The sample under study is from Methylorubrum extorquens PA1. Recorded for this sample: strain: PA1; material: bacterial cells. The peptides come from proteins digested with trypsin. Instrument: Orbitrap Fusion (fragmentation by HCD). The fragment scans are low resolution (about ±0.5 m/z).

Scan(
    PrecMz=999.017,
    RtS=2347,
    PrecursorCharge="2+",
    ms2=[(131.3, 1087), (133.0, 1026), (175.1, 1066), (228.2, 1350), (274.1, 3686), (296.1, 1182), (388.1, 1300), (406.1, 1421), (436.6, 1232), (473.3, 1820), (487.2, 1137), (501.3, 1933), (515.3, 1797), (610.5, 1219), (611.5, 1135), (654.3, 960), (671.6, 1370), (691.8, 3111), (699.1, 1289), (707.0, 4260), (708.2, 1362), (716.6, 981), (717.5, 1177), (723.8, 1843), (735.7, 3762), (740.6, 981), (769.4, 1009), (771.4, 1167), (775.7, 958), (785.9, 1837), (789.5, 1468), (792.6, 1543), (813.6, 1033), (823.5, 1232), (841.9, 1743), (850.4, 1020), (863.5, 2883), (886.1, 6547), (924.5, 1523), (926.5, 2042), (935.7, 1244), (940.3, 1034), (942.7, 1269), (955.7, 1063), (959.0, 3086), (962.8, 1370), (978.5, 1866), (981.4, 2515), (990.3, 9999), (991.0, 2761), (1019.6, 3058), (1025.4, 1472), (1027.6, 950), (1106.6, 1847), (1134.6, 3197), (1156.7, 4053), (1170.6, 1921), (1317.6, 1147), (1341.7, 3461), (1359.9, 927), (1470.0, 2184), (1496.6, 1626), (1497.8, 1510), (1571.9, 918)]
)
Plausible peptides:
1. IIAETGAGQHGVATATLC(cam)AR (prob. 99%)
Modified residues: carbamidomethylation on C18; Chemical formula: C83H141N27O28S; Cleavages seen: 14 of 19; Taxon: Methylorubrum extorquens; Observed mass: 1996.019 Da
Matched peaks:
175.1  y1
406.1  y3
691.8  y6
792.6  y7
863.5  y8
962.8  y9
1019.6  y10
1156.7  y11
1341.7  y13
671.6  y13++
707.0  y14++
1470.0  y15
735.7  y15++
785.9  y16++
886.1  y18++
942.7  y19++
978.5  b10
1134.6  b12
228.2  y2-H2O
823.5  b9-H2O
1359.9  b15-H2O
813.6  a9
501.3  y4-H2O or y10-H2O++
990.3  precursor-H2O++